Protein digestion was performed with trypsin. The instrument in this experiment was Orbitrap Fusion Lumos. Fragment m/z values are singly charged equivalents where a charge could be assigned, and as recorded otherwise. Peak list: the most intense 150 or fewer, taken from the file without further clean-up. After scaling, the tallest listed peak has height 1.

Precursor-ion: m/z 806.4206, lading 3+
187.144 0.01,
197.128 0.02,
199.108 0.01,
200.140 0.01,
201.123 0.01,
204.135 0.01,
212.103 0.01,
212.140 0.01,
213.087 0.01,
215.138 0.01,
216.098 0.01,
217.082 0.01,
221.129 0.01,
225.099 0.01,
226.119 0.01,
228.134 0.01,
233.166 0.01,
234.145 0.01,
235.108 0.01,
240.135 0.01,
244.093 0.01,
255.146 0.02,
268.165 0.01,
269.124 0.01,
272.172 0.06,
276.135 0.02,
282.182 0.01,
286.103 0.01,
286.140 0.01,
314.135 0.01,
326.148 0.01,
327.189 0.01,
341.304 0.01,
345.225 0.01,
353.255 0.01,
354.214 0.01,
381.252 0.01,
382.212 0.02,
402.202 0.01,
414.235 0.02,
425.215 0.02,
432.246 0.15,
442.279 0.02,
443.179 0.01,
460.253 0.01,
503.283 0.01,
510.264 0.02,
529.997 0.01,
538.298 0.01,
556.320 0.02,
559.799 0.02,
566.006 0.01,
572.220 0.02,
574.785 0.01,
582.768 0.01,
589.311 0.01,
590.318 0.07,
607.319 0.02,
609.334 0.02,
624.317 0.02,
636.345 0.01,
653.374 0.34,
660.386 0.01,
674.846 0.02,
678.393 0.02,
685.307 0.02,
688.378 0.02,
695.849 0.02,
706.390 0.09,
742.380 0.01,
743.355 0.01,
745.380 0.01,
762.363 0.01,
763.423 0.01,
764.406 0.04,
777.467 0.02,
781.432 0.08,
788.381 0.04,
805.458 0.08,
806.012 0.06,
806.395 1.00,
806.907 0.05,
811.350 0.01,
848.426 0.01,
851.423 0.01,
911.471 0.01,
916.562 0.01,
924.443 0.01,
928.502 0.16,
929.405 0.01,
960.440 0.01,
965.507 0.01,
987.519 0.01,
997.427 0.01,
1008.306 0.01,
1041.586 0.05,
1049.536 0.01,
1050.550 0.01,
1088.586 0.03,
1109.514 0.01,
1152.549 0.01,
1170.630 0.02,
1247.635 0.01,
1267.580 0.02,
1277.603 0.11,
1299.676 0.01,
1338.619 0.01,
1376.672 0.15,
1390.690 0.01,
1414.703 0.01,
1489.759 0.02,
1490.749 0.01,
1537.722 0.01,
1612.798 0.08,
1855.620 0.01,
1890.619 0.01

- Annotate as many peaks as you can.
  187.14 int IT-CO; 197.13 b2; 199.11 int PT; 212.10 int PN; 215.14 int IT; 217.08 int TD; 225.10 int SH; 226.12 int QP; 255.15 y2-NH3; 268.17 b3; 269.12 int PNG; 272.17 y2; 276.14 int FQ; 282.18 int PAI; 314.14 int PTD; 326.15 int TSH; 327.19 y6^2; 353.26 a4; 381.25 b4; 425.22 int TSHV; 442.28 y4; 443.18 int PTDE; 556.32 y5; 559.80 b11^2; 572.22 int PTDEE; 607.32 int PAITSH; 624.32 b12^2; 636.35 y6-NH3; 653.37 y6; 678.39 a7; 685.31 int PTDEEL; 688.38 b7-H2O; 706.39 b7; 745.38 b14^2; 764.41 y7-NH3; 781.43 y7; 911.47 y8-NH3; 928.50 y8; 1041.59 y9; 1170.63 y10; 1247.64 b12; 1299.68 y11; 1376.67 b13; 1414.70 y12; 1489.76 b14; 1612.80 y14

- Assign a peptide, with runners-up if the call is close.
  VPAITSHVPTDEELFQPNGIPR
Chance of being right: 99%

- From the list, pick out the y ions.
  y2, y4, y5, y6, y7, y8, y9, y10, y11, y12 and y14.

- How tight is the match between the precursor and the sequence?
  The deviation from the calculated m/z of 806.4202 is +0.5 ppm.

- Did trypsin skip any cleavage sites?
  No.